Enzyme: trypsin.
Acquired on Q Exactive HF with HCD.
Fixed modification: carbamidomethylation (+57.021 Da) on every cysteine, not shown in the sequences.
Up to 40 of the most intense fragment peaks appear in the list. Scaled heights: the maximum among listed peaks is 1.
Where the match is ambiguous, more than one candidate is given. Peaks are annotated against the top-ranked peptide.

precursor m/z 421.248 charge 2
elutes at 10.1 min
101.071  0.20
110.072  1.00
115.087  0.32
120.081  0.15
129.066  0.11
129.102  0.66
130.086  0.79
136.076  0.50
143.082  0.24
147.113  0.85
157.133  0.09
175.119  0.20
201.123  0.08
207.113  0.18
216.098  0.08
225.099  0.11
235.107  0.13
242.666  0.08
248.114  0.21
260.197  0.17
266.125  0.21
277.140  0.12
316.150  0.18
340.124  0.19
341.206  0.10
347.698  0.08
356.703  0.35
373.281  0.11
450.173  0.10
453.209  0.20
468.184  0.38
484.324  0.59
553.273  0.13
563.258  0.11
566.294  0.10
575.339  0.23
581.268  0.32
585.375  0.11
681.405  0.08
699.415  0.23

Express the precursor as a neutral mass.
840.481 Da, i.e. (m/z − 1.00728) × 2.

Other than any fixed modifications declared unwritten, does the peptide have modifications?
No modifications to list.

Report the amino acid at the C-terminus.
Arginine [R].

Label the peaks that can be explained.
115.09,a2
143.08,b2
175.12,y1
242.67,y4(2+)
341.21,y6-H2O(2+)
484.32,y4
585.38,y5
681.41,y6-H2O
699.42,y6

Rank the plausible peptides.
AANTPVLR (confidence 98%)

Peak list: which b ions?
b2.

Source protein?
Large ribosomal subunit protein eL30 (RPL30, P14120), residues 45 to 52.

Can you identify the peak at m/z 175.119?
What appears at m/z 175.119 is y1, namely the last residue (R), charge 1+.

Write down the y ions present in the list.
y1, y4, y5 and y6.